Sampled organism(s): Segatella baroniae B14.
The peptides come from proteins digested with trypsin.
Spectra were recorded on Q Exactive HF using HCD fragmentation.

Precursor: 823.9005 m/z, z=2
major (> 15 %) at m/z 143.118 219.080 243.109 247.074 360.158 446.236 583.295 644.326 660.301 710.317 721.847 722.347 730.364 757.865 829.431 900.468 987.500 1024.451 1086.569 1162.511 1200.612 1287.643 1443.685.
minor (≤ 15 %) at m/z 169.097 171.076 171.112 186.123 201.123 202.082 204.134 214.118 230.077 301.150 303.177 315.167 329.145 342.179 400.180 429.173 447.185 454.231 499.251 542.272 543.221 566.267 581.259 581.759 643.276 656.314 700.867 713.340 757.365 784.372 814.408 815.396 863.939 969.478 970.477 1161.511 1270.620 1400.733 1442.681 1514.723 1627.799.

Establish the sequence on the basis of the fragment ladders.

In neutral form, the 2+ precursor at m/z 823.9005 has a mass of 1645.786 Da.

Reading the y ions from the C-terminus, with water plus a proton (19.018) as the start:
y2 204.134: +185.116 = a gap that fits G + K (order open)
y4 446.236: +242.102 = a gap that fits N + Q (order open)
y5 583.295: +137.059 = H
y6 730.364: +147.069 = F
y7 829.431: +99.067 = V
y8 900.468: +71.037 = A
y9 987.500: +87.032 = S
y10 1086.569: +99.069 = V
y11 1200.612: +114.043 = N
y12 1287.643: +87.031 = S
y13 1400.733: +113.090 = L/I
How far from the last y ion to MH+? 246.06 = a gap that fits D + M (order open)

The b ions, taken from the N-terminus, build up from a proton (1.007):
b2 247.074: +246.067 = a gap that fits D + M (order open)
b3 360.158: +113.084 = L/I
b? 660.301: +300.143 = unidentified residues

So far the sequence reads {246.067}LSNVSAVFH{242.102}{185.116}, with masses in place of the unread parts. L stands for leucine or isoleucine, which have the same mass.

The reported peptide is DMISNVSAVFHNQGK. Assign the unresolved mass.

Gap 246.067 -> DM (246.067)
Gap 242.102 -> NQ (242.102)
Gap 185.116 -> GK (185.116)
Calculated mass 1645.788 Da; observed 1645.786 Da.

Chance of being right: 0.99
Peaks accounted for: 143.118 (int AV-CO), 171.112 (int AV), 186.123 (y2-H2O), 201.123 (int IS), 202.082 (int SN), 204.134 (y2), 214.118 (int NV), 219.080 (a2), 243.109 (int NQ), 247.074 (b2), 301.150 (int SNV), 315.167 (y3-NH3), 360.158 (b3), 446.236 (y4), 543.221 (b5-H2O), 566.267 (y5-NH3), 583.295 (y5), 643.276 (b6-NH3), 644.326 (y12^2+), 660.301 (b6), 700.867 (y13^2+), 713.340 (y6-NH3), 730.364 (y6), 829.431 (y7), 900.468 (y8), 970.477 (y9-NH3), 987.500 (y9), 1086.569 (y10), 1200.612 (y11), 1270.620 (y12-NH3), 1287.643 (y12), 1400.733 (y13)